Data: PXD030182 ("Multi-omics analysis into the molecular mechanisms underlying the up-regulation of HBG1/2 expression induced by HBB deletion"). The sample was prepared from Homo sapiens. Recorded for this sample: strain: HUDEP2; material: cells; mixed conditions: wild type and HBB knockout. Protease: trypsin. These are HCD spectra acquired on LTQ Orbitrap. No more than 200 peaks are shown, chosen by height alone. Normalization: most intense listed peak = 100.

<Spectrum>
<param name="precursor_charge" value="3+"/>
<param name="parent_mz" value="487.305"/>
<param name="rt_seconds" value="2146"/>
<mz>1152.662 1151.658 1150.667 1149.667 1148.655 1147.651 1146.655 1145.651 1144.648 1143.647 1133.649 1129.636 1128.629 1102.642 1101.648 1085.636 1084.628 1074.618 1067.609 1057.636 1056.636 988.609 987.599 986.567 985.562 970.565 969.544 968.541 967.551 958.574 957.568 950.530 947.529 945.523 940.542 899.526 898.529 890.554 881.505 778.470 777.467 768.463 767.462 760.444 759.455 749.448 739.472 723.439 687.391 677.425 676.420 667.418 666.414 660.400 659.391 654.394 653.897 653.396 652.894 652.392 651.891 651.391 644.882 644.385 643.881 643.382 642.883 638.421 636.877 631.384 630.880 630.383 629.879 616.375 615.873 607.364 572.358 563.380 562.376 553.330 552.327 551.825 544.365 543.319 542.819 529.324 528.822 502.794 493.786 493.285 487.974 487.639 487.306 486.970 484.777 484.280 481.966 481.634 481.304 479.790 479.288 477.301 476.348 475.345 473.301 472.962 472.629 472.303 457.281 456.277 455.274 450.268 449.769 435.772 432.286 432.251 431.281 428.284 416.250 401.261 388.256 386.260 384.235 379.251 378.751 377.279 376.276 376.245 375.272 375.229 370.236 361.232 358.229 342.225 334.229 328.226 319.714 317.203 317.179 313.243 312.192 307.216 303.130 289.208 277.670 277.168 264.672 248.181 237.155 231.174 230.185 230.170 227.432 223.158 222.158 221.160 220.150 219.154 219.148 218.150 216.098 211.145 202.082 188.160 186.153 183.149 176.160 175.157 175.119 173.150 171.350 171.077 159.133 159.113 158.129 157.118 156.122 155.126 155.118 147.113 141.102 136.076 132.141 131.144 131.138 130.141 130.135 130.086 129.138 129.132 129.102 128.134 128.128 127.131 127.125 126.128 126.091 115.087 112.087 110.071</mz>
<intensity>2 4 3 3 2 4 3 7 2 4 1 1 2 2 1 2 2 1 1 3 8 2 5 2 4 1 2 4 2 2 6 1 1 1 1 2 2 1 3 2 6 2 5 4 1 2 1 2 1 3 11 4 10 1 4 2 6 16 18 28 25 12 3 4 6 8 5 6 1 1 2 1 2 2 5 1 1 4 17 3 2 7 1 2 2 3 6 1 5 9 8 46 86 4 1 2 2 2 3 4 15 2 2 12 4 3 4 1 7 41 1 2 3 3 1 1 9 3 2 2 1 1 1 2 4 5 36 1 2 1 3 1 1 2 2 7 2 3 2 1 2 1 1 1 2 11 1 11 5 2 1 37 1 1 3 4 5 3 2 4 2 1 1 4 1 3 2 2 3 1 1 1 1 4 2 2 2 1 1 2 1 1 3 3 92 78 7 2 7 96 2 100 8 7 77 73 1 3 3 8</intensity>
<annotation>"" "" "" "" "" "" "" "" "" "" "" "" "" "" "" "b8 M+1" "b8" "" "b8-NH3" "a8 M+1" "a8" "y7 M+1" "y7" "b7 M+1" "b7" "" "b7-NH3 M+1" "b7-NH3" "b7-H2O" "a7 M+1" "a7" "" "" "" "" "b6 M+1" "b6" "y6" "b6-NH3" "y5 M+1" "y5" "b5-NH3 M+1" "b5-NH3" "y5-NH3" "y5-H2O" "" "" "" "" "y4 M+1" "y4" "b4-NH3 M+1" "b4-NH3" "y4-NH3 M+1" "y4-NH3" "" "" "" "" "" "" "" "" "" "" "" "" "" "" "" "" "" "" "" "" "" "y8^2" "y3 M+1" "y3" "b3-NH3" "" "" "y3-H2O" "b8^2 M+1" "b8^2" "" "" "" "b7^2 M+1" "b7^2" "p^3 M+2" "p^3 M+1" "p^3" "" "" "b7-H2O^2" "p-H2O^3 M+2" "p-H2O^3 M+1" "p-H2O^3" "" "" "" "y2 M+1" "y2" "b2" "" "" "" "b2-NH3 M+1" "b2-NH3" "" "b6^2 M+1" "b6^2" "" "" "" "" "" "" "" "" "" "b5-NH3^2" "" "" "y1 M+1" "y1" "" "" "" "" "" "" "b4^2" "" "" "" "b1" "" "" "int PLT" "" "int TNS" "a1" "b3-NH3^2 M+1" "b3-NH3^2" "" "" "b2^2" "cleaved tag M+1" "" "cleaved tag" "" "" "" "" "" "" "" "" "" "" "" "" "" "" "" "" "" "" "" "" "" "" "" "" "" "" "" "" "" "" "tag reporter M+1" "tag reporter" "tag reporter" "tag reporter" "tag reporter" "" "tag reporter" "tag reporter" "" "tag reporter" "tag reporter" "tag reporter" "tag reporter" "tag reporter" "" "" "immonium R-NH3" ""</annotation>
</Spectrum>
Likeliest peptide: (tmt)-SRPLTNSVK(tmt) (very strong, 99%)
Elemental formula: C58[13C]8H116N16[15N]2O18; Monoisotopic mass: 1458.8924 Da; Bonds covered: 8 of 8; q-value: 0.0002; Neutral mass: 1458.893 Da; Residues the ladder does not order: none